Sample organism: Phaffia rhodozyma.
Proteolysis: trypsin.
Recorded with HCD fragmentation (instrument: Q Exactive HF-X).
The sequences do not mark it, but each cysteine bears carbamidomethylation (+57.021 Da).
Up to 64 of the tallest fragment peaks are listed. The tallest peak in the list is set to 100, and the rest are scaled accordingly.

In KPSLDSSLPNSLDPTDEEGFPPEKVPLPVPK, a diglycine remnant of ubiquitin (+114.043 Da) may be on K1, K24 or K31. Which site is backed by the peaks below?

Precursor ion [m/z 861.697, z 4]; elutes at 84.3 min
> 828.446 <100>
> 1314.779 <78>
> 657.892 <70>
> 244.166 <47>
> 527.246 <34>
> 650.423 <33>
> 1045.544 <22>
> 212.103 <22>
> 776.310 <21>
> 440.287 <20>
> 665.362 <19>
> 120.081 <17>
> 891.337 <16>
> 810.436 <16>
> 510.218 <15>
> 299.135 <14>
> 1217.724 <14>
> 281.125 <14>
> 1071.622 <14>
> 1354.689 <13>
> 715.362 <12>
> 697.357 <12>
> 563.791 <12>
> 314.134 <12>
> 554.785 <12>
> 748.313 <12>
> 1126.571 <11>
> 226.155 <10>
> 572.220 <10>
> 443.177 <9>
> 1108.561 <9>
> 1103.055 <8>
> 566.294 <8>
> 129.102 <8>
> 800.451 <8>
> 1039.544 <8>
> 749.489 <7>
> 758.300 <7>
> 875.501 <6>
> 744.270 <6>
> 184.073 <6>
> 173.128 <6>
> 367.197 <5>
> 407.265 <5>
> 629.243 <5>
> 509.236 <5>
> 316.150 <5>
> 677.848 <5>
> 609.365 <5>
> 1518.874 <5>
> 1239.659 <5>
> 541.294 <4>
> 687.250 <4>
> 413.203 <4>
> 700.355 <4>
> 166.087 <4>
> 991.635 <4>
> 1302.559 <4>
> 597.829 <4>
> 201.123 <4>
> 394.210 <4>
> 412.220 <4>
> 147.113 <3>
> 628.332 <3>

The site of modification is K24; the peptide is KPSLDSSLPNSLDPTDEEGFPPEK(+114.04)VPLPVPK. K24 fits y2+ at 244.166, y4+ at 440.287 and y6+ at 650.423; the alternative, K31, fails to. Putting the modification on K24 matches y11++ at 657.892, b8+ at 828.446 and y11+ at 1314.779; putting it on K1 does not.

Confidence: 0.99
Assigned peaks: imm. F (120.08), y1-H2O+ (129.10), y1+ (147.11), int. SL-CO (173.13), int. SL (201.12), int. PN (212.10), b2+ (226.16), y2+ (244.17), int. PNS-H2O (281.13), int. PNS (299.14), int. DPT (314.13), int. SLD (316.15), int. VPLP (407.27), int. SLPN (412.22), int. PSLD (413.20), y4+ (440.29), int. PTDE (443.18), int. PNSLD (527.25), b5+ (541.29), b11-H2O++ (554.79), b11++ (563.79), int. PPEK(+114.04) (566.29), int. PTDEE (572.22), y10++ (609.37), b6+ (628.33), int. PTDEEG (629.24), y6+ (650.42), y11++ (657.89), int. PPEK(+114.04)V (665.36), b13++ (677.85), b7+ (715.36), y7+ (749.49), a8+ (800.45), b8-H2O+ (810.44), b8+ (828.45), y8+ (991.64), b10+ (1039.54), y18++ (1045.54), y19++ (1103.06), b11-H2O+ (1108.56), b11+ (1126.57), y10+ (1217.72), b12+ (1239.66), y11+ (1314.78), b13+ (1354.69), y13+ (1518.87)